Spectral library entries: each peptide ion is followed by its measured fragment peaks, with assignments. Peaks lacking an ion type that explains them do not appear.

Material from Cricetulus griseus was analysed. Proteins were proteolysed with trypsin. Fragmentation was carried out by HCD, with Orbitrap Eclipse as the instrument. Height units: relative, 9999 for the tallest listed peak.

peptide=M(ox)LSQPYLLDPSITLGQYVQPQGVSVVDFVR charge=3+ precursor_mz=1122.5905
1202.653: 9999 y11
1330.712: 2364 y12
821.452: 2169 y7
1077.529: 1876 b9
601.831: 1853 y11(2+)
962.502: 1608 b8
1429.781: 1601 y13
977.542: 1473 y9
261.127: 1164 b2
421.256: 1069 y3
1313.689: 1039 y12-NH3
175.119: 948 y1
476.217: 843 b4
536.283: 823 y4
849.418: 804 b7
233.132: 788 a2
458.207: 776 b4-H2O
635.352: 718 y5
553.299: 709 y10(2+)
656.854: 705 y12-H2O(2+)
1592.844: 698 y14
226.118: 618 int(QP)
1777.927: 490 y16
1374.695: 449 b12
1088.575: 435 y10-NH3
349.151: 397 int(GQY)
382.210: 387 int(PQGV)
1087.581: 378 y10-H2O
Posterior probability: 99%

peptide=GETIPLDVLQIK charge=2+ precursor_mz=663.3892
925.573: 9999 y8
288.120: 3415 b3
270.109: 3112 b3-H2O
463.291: 2058 y8(2+)
383.194: 1369 b4-H2O
187.072: 1205 b2
666.383: 880 int(PLDVLQ)
715.436: 684 y6
187.144: 593 int(TI-CO)
600.409: 443 y5
828.521: 411 y7
501.341: 407 y4
373.209: 396 a4
425.240: 362 int(PLDV)
388.257: 354 y3
538.325: 337 int(PLDVL)
326.172: 330 int(PLD)
401.204: 288 b4
159.077: 286 a2
1038.658: 274 y9
1139.705: 258 y10
183.149: 227 int(IP-CO)
211.144: 197 int(IP)
519.833: 193 y9(2+)
147.113: 153 y1
260.197: 134 y2
371.230: 134 y3-NH3
215.139: 132 int(TI)
Posterior probability: 99%

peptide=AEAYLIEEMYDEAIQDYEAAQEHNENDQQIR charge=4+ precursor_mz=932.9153
1044.455: 9999 y17(2+)
980.425: 8599 y16(2+)
175.119: 8154 y1
1035.946: 6836 y17-NH3(2+)
1100.998: 6629 y18(2+)
841.381: 4343 y14(2+)
922.913: 4282 y15(2+)
776.862: 3366 y13(2+)
1136.519: 2971 y19(2+)
741.342: 2783 y12(2+)
661.355: 2735 b6
272.125: 2418 b3
548.274: 2256 b5
201.087: 2126 b2
544.322: 2044 y4
1016.476: 1928 y8
1050.480: 1751 b9
348.192: 1748 int(AYL)
Posterior probability: 99%

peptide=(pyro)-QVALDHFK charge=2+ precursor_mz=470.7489
546.268: 9999 y4
183.113: 9120 a2
730.388: 7694 y6
365.699: 6733 y6(2+)
659.352: 5053 y5
713.363: 4331 y6-NH3
431.241: 4123 y3
294.182: 4010 y2
120.081: 3674 immonium F
129.103: 3564 y1-H2O
330.180: 2895 y5(2+)
147.113: 2812 y1
110.072: 2534 immonium H
211.108: 1627 b2
Posterior probability: 99%

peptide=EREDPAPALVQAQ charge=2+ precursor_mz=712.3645
979.487: 9999 b9
1078.555: 9198 b10
218.114: 7323 y2
1206.614: 7192 b11
698.312: 6742 b6
147.077: 6318 y1
866.402: 5986 b8
530.222: 5244 b4
490.247: 4946 b9(2+)
1050.560: 3999 a10
328.162: 3615 y3-H2O
433.705: 3491 b8(2+)
1277.651: 3266 b12
539.782: 2447 b10(2+)
130.050: 2376 y1-NH3
346.173: 2241 y3
228.135: 2221 int(VQ)
726.416: 2176 y7
329.146: 2110 y3-NH3
951.492: 2001 a9
639.329: 1964 b12(2+)
201.087: 1645 y2-NH3
1178.619: 1474 a11
200.103: 1459 y2-H2O
1249.656: 1438 a12
670.318: 1208 a6
398.186: 1194 b7(2+)
282.182: 1064 int(PAL)
445.242: 1033 y4
509.310: 927 int(PALVQ)
299.172: 917 int(VQA)
603.811: 727 b11(2+)
961.477: 701 b9-H2O
580.347: 687 int(PALVQA)
Posterior probability: 95%